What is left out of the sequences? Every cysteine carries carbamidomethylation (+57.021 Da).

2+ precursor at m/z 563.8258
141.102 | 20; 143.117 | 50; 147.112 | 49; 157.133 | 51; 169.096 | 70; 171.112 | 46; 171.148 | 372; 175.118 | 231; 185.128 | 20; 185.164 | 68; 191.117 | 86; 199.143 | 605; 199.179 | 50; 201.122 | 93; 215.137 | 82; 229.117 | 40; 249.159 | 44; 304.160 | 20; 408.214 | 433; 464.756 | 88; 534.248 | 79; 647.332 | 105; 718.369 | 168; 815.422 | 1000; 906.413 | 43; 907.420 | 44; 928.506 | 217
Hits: {"VVLPALTEER": "very strong"}
Elemental formula: C50H87N13O16; Error: -2.1 ppm; Intensity explained: 85%; Bonds covered: 7 of 9; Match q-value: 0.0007; Precursor neutral mass: 1125.637 Da; Stretches of unproven order: T7-E8
Peak identities: {"PA-CO internal": 141.10, "AL-CO internal": 157.13, "PA internal": 169.10, "a2+": 171.15, "y1+": 175.12, "AL internal": 185.13, "b2+": 199.14, "LT internal": 215.14, "y2+": 304.16, "y7++": 408.21, "y8++": 464.76, "y4+": 534.25, "y5+": 647.33, "y6+": 718.37, "y7+": 815.42, "y8+": 928.51}

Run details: The proteins underwent trypsin digestion. Instrument used: Q Exactive HF.